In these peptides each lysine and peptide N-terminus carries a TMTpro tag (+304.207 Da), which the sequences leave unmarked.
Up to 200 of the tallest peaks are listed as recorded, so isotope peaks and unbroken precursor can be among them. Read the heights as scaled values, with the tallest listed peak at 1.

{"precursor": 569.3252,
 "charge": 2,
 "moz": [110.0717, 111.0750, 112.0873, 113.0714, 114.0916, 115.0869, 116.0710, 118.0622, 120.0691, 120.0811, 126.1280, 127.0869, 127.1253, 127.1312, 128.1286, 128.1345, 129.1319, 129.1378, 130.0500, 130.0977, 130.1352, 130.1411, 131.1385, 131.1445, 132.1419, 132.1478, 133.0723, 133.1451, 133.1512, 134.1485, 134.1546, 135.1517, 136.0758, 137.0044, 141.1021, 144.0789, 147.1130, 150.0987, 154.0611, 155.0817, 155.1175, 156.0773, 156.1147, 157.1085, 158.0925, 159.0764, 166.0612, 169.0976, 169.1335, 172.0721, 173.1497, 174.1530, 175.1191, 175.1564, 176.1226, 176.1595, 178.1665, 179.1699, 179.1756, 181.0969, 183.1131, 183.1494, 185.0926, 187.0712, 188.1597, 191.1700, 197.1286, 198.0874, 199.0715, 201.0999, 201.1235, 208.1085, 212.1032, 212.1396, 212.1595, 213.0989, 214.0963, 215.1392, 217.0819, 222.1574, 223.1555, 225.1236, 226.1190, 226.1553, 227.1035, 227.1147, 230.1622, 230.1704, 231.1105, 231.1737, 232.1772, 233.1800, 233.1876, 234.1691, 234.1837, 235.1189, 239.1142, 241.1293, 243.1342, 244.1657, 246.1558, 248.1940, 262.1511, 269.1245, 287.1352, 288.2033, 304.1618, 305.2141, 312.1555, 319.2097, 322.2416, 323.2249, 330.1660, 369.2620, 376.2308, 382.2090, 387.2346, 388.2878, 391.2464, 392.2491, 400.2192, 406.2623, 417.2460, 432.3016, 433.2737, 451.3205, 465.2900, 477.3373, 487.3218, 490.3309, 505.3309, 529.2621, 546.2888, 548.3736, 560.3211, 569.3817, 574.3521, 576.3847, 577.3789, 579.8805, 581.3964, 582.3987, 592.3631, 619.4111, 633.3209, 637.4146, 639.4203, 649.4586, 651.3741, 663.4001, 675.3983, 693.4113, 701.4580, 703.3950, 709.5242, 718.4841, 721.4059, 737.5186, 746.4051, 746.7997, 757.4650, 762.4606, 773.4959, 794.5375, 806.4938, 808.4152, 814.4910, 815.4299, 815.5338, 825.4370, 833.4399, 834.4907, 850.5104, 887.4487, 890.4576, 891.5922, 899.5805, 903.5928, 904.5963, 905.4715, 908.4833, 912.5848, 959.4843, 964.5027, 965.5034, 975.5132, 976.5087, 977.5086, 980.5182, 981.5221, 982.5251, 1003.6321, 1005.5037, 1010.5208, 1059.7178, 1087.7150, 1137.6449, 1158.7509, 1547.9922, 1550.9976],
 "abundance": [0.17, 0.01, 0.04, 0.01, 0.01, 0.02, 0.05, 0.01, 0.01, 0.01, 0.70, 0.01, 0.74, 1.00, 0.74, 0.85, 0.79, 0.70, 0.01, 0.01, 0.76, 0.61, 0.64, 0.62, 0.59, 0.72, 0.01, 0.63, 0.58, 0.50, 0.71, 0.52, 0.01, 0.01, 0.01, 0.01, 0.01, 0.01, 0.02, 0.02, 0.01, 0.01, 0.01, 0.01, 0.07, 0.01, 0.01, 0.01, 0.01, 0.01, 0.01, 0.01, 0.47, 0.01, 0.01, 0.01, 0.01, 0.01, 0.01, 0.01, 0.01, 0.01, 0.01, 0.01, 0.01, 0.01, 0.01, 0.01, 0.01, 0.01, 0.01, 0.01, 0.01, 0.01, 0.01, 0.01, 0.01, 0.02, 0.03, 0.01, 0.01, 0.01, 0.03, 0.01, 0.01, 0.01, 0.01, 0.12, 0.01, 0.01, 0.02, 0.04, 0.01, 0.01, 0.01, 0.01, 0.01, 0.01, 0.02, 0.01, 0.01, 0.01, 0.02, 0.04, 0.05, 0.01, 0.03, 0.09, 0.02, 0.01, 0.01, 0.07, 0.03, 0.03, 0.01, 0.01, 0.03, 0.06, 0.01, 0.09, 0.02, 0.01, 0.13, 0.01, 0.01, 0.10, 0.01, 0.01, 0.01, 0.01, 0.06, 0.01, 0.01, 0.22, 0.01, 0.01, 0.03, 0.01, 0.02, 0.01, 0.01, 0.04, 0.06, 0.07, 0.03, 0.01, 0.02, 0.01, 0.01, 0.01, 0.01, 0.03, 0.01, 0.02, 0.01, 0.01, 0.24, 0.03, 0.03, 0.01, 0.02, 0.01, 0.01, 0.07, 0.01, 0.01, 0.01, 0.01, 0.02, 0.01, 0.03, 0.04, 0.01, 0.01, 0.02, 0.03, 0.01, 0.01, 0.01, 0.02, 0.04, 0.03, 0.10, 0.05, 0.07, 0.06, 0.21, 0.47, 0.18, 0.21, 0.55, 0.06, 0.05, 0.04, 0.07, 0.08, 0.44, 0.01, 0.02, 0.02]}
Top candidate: SLSEIER
Match confidence: probable
Lower-ranked matches: SLSELER - outside chance
The I/L forms fit the peaks equally well.
Monoisotopic mass: 1136.6362 Da
Error: -0.3 ppm
Explained intensity: 76%
Bonds covered: 6 of 6
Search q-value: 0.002
Neutral mass: 1136.636 Da
Order taken from the database: none
Fragment ions (best match): tag reporter (127.13); tag reporter (128.13); tag reporter (129.13); tag reporter (130.14); tag reporter (127.13); tag reporter (128.13); tag reporter (132.15); tag reporter (134.15); tag reporter (126.13); tag reporter (129.14); tag reporter (131.14); tag reporter (133.15); tag reporter (131.14); tag reporter (130.14); tag reporter (132.14); tag reporter (133.15); tag reporter (135.15); tag reporter (134.15); y1 (175.12); precursor (1137.64); b4 (721.41); y3 (417.25); intact tag (305.21); b1 (392.25); y1-NH3 (158.09); b3 (592.36); b2 (505.33); y2-NH3 (287.14); b5 (834.49); immonium R-NH3 (112.09); y2 (304.16); a4 (693.41); y6 (746.41); y5 (633.32); internal LSE (330.17); b3-H2O (574.35); b4-H2O (703.40); internal LSE-H2O (312.16); y3-NH3 (400.22); y1 isotope (176.12); y4 (546.29); y1-H2O (157.11); precursor-H2O^2 (560.32); a5 (806.49); a2 (477.34); b2-H2O (487.32); y4-NH3 (529.26)

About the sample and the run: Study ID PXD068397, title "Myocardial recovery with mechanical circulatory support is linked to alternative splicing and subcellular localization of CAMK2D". The sample material stems from Homo sapiens. Proteins were cut into peptides with trypsin. Run on Q Exactive HF-X. Fragments with a clear isotope pattern were recalculated as singly charged ions.